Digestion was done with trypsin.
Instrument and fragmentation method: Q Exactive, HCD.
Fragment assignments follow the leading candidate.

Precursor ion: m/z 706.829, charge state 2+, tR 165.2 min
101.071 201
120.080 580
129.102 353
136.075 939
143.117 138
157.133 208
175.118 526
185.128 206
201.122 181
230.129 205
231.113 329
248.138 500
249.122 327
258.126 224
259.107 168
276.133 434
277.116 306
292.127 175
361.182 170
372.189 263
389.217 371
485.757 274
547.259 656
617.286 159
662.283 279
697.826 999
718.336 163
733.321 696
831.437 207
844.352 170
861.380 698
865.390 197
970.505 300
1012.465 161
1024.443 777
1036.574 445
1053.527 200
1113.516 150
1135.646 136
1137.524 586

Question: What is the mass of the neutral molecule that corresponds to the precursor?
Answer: It comes to 1411.643 Da, via (m/z − 1.00728) × 2.

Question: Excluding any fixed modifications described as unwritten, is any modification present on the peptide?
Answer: Negative.

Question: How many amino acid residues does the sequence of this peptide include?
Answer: The peptide is 11 residues long.

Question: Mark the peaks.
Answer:
mz,ion
175.118,y1 +R
361.182,y3 +GE
547.259,y4 +W
662.283,y5 +D
733.321,y6 +A
861.380,y7 +Q
1024.443,y8 +Y
1137.524,y9 +L
276.133,b2 +QF
389.217,b3 +L
844.352,y7-NH3
258.126,b2-H2O
259.107,b2-NH3
372.189,b3-NH3
101.071,a1
248.138,a2
697.826,parent-H2O²⁺
292.127,int. YQ
120.080,Imm-F
136.075,Imm-Y

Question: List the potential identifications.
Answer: QFLYQADWGER
Posterior probability: 99%

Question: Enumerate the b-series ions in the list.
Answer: b2 and b3.

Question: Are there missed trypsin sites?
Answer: The peptide contains none.